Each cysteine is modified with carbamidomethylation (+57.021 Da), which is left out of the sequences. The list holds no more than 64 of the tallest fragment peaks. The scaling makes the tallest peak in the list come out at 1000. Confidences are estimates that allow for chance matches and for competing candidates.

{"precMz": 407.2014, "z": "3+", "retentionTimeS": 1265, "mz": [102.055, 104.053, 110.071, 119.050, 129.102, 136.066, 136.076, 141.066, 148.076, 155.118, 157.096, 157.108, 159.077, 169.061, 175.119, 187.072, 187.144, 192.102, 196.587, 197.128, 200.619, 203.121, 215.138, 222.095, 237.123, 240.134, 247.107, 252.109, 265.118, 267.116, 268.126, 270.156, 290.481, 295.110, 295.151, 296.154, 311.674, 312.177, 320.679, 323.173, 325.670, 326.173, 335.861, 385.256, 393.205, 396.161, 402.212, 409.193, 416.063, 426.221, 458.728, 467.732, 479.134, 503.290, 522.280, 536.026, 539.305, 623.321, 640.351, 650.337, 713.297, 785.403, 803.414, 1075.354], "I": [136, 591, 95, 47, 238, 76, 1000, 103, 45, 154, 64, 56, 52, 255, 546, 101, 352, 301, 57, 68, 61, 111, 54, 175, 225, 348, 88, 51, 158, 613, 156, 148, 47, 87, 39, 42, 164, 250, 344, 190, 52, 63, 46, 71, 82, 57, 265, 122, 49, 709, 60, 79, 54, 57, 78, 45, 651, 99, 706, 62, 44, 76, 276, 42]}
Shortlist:
1) EGVMYTINHR (confidence 0.99)
Chemical formula: C52H82N16O16S
Matched intensity: 80%
Bond coverage: 8 of 9
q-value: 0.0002
Source protein: Ependymin (EPD, B9ELZ0)
Residues whose order the peaks leave open: E1-G2
Fragment matches: 102.06 = a1+, 104.05 = Imm-M, 110.07 = Imm-H, 129.10 = internal-GV-CO, 136.08 = Imm-Y, 157.10 = internal-GV, 157.11 = y1-H2O+, 159.08 = a2+, 169.06 = b2-H2O+, 175.12 = y1+, 187.07 = b2+, 187.14 = internal-TI-CO, 197.13 = internal-TI-H2O, 215.14 = internal-TI, 237.12 = internal-YT-CO, 247.11 = internal-YT-H2O, 252.11 = internal-NH, 265.12 = internal-YT, 267.12 = internal-MY-CO, 268.13 = b3-H2O+, 270.16 = y4++, 295.11 = internal-MY, 295.15 = y2-NH3+, 311.67 = y5-H2O++, 312.18 = y2+, 320.68 = y5++, 393.21 = y6-H2O++, 396.16 = internal-MYT, 402.21 = y6++, 409.19 = y3-NH3+, 426.22 = y3+, 458.73 = y7-H2O++, 467.73 = y7++, 522.28 = y4-NH3+, 539.31 = y4+, 623.32 = y5-NH3+, 640.35 = y5+, 785.40 = y6-H2O+, 803.41 = y6+

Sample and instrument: The sample analysed here came from Salmo salar. Sample conditions: material: blood serum. Proteins were proteolysed with trypsin. The mass spectrometer used was Q Exactive, with HCD as the fragmentation method.